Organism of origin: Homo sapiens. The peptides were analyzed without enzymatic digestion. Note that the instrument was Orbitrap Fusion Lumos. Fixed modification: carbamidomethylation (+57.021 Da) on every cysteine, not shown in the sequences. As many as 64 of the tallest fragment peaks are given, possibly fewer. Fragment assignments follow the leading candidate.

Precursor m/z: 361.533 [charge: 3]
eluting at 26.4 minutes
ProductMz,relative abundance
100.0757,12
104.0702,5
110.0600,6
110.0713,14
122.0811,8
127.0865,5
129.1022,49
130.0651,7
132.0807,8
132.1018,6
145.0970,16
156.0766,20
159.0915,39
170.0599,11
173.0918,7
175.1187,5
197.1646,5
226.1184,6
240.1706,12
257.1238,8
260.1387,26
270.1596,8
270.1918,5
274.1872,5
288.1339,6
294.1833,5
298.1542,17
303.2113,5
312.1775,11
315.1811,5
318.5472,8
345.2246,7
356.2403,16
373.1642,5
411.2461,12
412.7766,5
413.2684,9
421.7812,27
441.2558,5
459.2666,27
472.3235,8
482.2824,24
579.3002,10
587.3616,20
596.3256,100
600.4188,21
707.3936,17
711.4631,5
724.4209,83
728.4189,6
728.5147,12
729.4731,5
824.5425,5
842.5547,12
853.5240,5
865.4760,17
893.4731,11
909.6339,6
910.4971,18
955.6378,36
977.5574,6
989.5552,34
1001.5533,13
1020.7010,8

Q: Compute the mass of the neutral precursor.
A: M = (m/z − 1.00728) × 3 = 1081.577 Da.

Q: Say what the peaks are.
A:
110.0713  Imm-H
145.0970  a2
156.0766  y1
159.0915  Imm-W
173.0918  b2
260.1387  internal-TW-CO
288.1339  internal-TW
312.1775  y2
315.1811  internal-WK
411.2461  y3
441.2558  internal-NAVR
482.2824  y4
579.3002  y5-NH3
596.3256  y5
707.3936  y6-NH3
724.4209  y6
893.4731  y7-NH3
910.4971  y7

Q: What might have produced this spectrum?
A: ATWKNAVRH
Conf.: 99%

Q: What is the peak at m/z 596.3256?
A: The signal at m/z 596.3256 is annotated y5: the last 5 residues (NAVRH), charge 1+.

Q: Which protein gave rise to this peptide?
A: Forkhead box protein P4 (FOXP4, Q8IVH2), residues 509 to 517; number of other genes with the same peptide: 2.

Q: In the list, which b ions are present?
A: b2.